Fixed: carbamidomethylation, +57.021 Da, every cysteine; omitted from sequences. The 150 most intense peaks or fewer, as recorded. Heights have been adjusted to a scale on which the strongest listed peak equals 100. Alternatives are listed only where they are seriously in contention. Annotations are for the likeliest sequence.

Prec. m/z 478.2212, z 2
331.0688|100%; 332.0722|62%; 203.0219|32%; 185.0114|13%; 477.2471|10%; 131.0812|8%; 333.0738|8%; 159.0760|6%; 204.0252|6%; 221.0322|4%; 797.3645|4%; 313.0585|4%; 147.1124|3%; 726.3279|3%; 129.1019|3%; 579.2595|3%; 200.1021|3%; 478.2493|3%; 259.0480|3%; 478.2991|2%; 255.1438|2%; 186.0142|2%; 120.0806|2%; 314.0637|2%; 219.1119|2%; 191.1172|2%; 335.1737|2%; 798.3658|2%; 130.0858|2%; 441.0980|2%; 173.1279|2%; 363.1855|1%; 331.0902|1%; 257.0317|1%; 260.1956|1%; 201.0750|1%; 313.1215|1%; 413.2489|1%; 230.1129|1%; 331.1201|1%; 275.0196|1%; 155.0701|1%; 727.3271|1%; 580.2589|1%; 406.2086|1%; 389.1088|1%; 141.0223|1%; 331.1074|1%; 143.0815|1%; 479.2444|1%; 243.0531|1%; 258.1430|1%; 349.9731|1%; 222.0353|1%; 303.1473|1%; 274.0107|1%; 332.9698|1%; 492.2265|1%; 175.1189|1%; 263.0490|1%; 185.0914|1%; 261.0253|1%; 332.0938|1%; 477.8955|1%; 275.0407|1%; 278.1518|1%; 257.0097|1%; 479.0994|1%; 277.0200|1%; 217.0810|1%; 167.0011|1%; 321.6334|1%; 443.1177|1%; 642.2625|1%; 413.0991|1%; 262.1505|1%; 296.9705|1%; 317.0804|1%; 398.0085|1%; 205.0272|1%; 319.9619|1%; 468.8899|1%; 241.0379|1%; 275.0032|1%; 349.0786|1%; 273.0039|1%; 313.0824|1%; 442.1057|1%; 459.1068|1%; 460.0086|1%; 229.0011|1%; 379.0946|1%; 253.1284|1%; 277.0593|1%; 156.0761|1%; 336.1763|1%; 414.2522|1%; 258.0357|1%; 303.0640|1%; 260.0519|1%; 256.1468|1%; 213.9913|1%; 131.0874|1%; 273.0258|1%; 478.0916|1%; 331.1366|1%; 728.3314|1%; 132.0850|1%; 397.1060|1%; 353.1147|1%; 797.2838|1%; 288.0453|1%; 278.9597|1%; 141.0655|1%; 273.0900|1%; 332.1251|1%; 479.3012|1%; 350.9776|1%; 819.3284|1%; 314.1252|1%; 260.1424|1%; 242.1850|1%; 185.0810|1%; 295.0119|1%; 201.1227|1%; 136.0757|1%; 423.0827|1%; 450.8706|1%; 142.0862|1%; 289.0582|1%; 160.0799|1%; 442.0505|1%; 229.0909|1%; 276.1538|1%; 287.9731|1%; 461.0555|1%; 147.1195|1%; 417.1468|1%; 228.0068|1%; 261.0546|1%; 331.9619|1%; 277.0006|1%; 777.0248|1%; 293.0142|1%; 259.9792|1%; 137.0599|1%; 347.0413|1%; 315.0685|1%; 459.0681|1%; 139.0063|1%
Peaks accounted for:
131.0812	a2
159.0760	b2
797.3645	y7
147.1124	y1
726.3279	y6
129.1019	y1-H2O
579.2595	y5
120.0806	immonium F
798.3658	y7 iso1
130.0858	y1-NH3
363.1855	y3
230.1129	b3
727.3271	y6 iso1
580.2589	y5 iso1
258.1430	y2-H2O
492.2265	y4
131.0874	y1-NH3 iso1
728.3314	y6 iso2
132.0850	a2 iso1
141.0655	b2-H2O
160.0799	b2 iso1
276.1538	y2
Top hit: SAAFSESEK
Probability: 90%
Mods: none; Monoisotopic mass: 954.4294 Da; Share of listed intensity explained: 12%; Bonds covered: 7 of 8; Protein match: Serine/threonine-protein kinase Nek9 (NEK9, Q8TD19); Protein's organism: Homo sapiens; Measured neutral mass: 954.428 Da; Specificity: one end was not made by the enzyme; Stretches of unproven order: S1-A2

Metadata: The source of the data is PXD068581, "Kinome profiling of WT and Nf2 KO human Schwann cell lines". The sample was taken from Homo sapiens. Recorded for this sample: strain: hTERT ipn02.3 2lambda Schwann cell line; material: cultured Schwann cells; genotype: NF2 knockout; clone: NF2 knockout clone 3; medium: DMEM with 10% fetal bovine serum; extract: multiplexed kinase inhibitor bead (MIB) enrichment. The peptides result from digestion with trypsin. Precursors were fragmented using HCD; instrument: Q Exactive HF.